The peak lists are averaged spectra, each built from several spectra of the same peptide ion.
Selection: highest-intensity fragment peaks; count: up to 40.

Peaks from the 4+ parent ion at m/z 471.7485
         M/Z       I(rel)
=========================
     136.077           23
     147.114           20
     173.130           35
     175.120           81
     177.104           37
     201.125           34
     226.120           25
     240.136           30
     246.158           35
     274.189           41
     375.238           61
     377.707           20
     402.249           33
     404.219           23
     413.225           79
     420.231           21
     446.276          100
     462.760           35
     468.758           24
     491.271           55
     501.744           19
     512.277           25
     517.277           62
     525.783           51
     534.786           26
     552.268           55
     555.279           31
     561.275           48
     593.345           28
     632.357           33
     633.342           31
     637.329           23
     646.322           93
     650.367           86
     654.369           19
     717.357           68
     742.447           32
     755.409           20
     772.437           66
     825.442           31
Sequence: HRYPVTAVGSVAEDNLR [near certain, 99%]
Formula: C81H130N26O26
Share of listed intensity explained: 45%
Cleavages seen: 10 of 16
Peaks accounted for:
175.120: y1
402.249: y3
517.277: y4
646.322: y5
717.357: y6
377.707: b6 2+
825.442: b7
413.225: b7 2+
462.760: b8 2+
491.271: b9 2+
534.786: b10 2+
404.219: b7-H2O 2+
525.783: b10-H2O 2+
173.130: internal-VT-CO
201.125: internal-VT
136.077: immonium Y

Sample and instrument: Taxon: Escherichia coli. Fragmentation mode: HCD.